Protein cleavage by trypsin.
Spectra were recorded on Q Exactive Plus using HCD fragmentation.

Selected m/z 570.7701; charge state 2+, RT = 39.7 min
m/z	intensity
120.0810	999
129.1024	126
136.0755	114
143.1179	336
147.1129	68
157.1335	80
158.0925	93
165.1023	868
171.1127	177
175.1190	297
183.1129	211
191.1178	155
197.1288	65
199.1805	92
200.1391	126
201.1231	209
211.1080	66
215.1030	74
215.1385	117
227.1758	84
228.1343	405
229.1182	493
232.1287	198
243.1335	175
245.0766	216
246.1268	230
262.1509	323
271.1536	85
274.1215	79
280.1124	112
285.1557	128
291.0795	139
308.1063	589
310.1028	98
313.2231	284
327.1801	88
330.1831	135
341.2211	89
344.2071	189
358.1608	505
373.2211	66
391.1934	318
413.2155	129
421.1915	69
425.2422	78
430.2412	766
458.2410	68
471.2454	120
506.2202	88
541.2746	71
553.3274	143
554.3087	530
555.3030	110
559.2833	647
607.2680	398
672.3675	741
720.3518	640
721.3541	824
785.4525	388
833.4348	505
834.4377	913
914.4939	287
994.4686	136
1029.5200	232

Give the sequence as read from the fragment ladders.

The precursor is at m/z 570.7701, its charge is 2+, and its neutral mass is 1139.526 Da.

y-ion series, C-terminus onward, starting at 19.018 (water plus a proton):
y1 175.1190: +156.1012 = R
y2 262.1509: +87.0319 = S
y3 391.1934: +129.0425 = E
y4 506.2202: +115.0268 = D
y5 607.2680: +101.0478 = T
y6 720.3518: +113.0838 = L/I
y7 833.4348: +113.0830 = L/I
The last y ion falls 307.10 short of MH+, which corresponds to perhaps C(+57.02) + F (order unknown)

b ions, from the N-terminus, starting at a proton (1.007):
b2 308.1063: +307.0990 = perhaps C(+57.02) + F (order unknown)
b3 421.1915: +113.0852 = L/I

Reading, N- to C-terminus: <307.0990>LLTDESR (unresolved stretches are given as masses). Each L may be isoleucine.

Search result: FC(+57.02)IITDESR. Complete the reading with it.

307.0990 = FC(+57.02) (calculated 307.099)
Total: 1139.528 Da calculated, 1139.526 Da from the precursor.

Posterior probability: 0.99
Explained peaks: immonium F 120.0810, y1-17 158.0925, y1 175.1190, y2 262.1509, a2 280.1124, b2 308.1063, y3 391.1934, b3 421.1915, y4 506.2202, y5 607.2680, y6 720.3518, y7 833.4348